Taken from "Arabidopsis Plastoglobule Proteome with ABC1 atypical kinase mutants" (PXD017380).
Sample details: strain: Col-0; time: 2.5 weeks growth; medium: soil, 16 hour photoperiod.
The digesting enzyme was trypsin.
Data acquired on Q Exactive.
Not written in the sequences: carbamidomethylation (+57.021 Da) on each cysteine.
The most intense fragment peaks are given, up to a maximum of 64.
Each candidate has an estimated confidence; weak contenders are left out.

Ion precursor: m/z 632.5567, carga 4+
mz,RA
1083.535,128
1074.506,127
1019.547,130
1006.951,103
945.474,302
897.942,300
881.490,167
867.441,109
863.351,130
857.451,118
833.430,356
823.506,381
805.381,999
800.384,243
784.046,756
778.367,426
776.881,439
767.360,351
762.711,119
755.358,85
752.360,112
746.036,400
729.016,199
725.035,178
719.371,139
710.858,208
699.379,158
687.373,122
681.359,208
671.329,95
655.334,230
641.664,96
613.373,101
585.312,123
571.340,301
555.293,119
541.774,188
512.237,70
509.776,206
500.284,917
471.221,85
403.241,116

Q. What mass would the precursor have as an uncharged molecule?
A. Taking the proton mass 1.00728 off the m/z and then multiplying by 4 gives 2526.198 Da.

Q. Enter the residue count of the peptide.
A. It has 22 residues.

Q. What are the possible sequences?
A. LNDDM(ox)KELDQNIHM(ox)VQAPGAQK - near certain

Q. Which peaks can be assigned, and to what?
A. internal-LDQN = 471.221; y5 = 500.284; y10-CH4SO++ = 509.776; y10++ = 541.774; y17+++ = 641.664; y12++ = 655.334; y13-CH4SO++ = 687.373; y7 = 699.379; y13-NH3++ = 710.858; y13++ = 719.371; y19+++ = 729.016; y20+++ = 767.360; y14++ = 776.881; y21+++ = 805.381; y15++ = 833.430; y9-CH4SO = 881.490; y16++ = 897.942; y9 = 945.474

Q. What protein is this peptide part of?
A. Probable ribosome biogenesis protein RLP24 (RPL24C, O22165), residues 120 to 141 (not unique: other genes encoding it, 1).

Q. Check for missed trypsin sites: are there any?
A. The number of missed sites is 1: after K6.

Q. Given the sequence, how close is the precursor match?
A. Theoretical m/z = 632.5533, thus error = +5.3 ppm.

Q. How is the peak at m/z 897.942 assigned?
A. m/z 897.942 is y16++: the last 16 residues (ELDQNIHMVQAPGAQK), charge 2+.